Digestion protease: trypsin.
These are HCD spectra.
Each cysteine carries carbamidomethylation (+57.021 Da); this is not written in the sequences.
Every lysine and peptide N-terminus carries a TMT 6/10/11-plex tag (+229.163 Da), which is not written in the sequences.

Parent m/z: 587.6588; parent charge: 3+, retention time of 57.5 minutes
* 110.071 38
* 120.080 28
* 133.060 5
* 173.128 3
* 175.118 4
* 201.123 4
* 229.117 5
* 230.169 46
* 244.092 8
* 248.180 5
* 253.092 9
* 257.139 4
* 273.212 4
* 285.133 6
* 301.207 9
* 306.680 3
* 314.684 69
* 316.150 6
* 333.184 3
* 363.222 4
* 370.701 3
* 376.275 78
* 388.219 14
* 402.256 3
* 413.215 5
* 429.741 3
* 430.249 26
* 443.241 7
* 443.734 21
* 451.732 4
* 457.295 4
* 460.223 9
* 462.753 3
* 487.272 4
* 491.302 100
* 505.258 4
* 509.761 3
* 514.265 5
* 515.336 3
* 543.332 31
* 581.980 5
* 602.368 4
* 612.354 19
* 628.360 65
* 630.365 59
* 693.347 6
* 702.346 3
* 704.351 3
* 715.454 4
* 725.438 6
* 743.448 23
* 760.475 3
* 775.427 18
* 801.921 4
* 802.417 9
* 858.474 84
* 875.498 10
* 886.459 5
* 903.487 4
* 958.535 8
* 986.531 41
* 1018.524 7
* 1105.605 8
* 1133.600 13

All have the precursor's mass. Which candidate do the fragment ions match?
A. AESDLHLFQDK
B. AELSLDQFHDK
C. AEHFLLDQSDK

(B)

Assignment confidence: 0.99
Ions assigned:
y2 491.302
b6 858.474
y1 376.275
y3(2+) 314.684
y3 628.360
b4 630.365
whole tag 230.169
b7 986.531
imm(H) 110.071
b3 543.332
imm(F) 120.080
b2 430.249
b5 743.448
y5-NH3(2+) 443.734
b4-H2O 612.354
y4 775.427
y4(2+) 388.219
b8 1133.600
internal-HD 253.092
b1 301.207
a7 958.535
internal-DQ 244.092
a8 1105.605
y5-H2O(2+) 443.241
b10(2+) 693.347
b5-H2O 725.438
internal-FH 285.133
internal-SLD 316.150
internal-LD 229.117
y5-NH3 886.459
parent-NH3(3+) 581.980
a1 273.212
y5 903.487
internal-LS 201.123
a4 602.368
internal-FH-CO 257.139
a5 715.454
a3 515.336
internal-LS-CO 173.128
a2 402.256
y6(2+) 509.761